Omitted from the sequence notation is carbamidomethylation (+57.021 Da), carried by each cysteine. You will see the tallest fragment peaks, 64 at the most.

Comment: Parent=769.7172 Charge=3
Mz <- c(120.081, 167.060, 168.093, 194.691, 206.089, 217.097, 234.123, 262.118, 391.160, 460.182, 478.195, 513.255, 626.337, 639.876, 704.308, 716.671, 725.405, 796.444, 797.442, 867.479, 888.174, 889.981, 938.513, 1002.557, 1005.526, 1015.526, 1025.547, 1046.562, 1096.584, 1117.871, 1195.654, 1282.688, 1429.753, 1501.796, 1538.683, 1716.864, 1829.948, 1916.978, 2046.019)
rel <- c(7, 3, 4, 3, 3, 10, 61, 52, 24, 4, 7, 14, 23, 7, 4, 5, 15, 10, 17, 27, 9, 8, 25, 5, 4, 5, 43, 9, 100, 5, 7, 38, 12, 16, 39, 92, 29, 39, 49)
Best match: NFESLSEAFSVASAAAVLSHNR
Match confidence: secure
Modifications: none | Calculated monoisotopic mass: 2306.1291 Da | Explained intensity: 81% | Cleavages seen: 15 of 21 | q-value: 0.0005 | Protein: Dolichyl-diphosphooligosaccharide--protein glycosyltransferase subunit 2 (RPN2, P04844) | Species: Homo sapiens | Measured neutral mass: 2306.130 Da
Fragment annotation: immonium F (120.081), a(2)+ (234.123), b(2)+ (262.118), b(3)+ (391.160), b(4)-H2O+ (460.182), b(4)+ (478.195), y(4)+ (513.255), y(5)+ (626.337), y(6)+ (725.405), y(7)+ (796.444), y(8)+ (867.479), y(9)+ (938.513), y(10)+ (1025.547), y(11)+ (1096.584), y(12)+ (1195.654), y(13)+ (1282.688), y(14)+ (1429.753), y(17)+ (1716.864), y(18)+ (1829.948), y(19)+ (1916.978), y(20)+ (2046.019)

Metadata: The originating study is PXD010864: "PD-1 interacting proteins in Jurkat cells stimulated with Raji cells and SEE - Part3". The sample comes from Homo sapiens. Sample details: strain: Jurkat T cells with Raji B cells; material: cell lysate; extract: Strep-Tactin affinity purification of PD-1 complexes. Protease: trypsin. Note that the instrument was Orbitrap Fusion Lumos. Fragment peaks have been charge-reduced to 1+ wherever their charge could be determined.